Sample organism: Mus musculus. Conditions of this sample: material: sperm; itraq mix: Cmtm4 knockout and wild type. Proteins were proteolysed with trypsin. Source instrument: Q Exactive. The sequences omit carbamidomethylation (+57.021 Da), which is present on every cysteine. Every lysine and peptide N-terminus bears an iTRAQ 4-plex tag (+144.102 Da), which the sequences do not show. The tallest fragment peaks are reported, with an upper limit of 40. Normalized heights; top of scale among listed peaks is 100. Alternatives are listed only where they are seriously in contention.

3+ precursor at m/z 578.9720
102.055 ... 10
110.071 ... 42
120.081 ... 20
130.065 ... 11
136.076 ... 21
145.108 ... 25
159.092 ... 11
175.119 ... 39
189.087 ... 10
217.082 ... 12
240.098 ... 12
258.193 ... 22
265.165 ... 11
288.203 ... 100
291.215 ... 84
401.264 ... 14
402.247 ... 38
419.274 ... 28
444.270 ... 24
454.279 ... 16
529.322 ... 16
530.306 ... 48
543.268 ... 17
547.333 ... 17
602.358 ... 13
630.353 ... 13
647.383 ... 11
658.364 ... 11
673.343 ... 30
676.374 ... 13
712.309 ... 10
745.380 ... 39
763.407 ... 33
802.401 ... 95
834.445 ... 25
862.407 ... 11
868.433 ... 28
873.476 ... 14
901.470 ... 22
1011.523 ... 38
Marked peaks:
291.215 y1
419.274 y2
547.333 y3
676.374 y4
763.407 y5
834.445 y6
258.193 b1
444.270 b2
630.353 b3
745.380 b4
802.401 b5
901.470 b6
401.264 y2-H2O
402.247 y2-NH3
529.322 y3-H2O
530.306 y3-NH3
658.364 y4-H2O
602.358 a3
873.476 a6
189.087 SE-CO internal
217.082 SE internal
102.055 Imm-E
159.092 Imm-W
145.108 cleaved tag
Call: LWWDGVASEQQK (99%)
PTMs: only the fixed ones
Formula: C74[13C]6H119N19[15N]2O22
Error: -2.2 ppm
Matched intensity: 60%
Bonds covered: 11 of 11
Taxon: Mus musculus
Precursor neutral mass: 1733.894 Da